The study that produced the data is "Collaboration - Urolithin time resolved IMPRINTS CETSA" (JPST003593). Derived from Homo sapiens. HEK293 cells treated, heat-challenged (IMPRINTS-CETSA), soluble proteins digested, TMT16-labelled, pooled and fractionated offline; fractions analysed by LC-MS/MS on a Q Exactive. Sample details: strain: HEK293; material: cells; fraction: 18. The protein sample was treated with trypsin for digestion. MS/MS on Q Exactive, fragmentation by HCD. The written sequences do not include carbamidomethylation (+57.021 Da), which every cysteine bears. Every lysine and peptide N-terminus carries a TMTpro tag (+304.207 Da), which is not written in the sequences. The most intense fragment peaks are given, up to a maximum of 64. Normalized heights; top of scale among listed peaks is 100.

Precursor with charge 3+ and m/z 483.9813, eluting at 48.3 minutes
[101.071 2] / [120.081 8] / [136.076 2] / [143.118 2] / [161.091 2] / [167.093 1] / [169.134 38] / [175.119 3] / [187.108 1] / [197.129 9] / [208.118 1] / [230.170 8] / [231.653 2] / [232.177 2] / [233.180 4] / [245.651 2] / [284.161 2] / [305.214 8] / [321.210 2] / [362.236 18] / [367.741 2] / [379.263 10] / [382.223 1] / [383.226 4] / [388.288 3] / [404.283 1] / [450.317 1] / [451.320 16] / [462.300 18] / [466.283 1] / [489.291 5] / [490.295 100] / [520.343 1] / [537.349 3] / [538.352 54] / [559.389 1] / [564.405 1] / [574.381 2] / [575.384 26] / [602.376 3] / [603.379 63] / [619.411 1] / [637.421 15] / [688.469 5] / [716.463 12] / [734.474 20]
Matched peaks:
y1	451.320
y2	538.352
y3	637.421
y4	734.474
y4²⁺	367.741
b1	362.236
b2	490.295
b3	603.379
b4	716.463
y2-H2O	520.343
y3-H2O	619.411
a2	462.300
a3	575.384
a4	688.469
internal-PV-CO	169.134
internal-VS	187.108
internal-PV	197.129
internal-PVS	284.161
imm Q	101.071
whole tag	305.214
Plausible peptides:
- GQLLPVSK	99%
Mods: only the fixed ones | Chemical formula: C54[13C]14H118N12[15N]4O17 | Calculated monoisotopic mass: 1448.9212 Da | Error: +0.6 ppm | Explained intensity: 85% | Backbone bonds with an ion: 7 of 7 | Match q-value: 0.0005 | Species: Homo sapiens | Observed mass: 1448.922 Da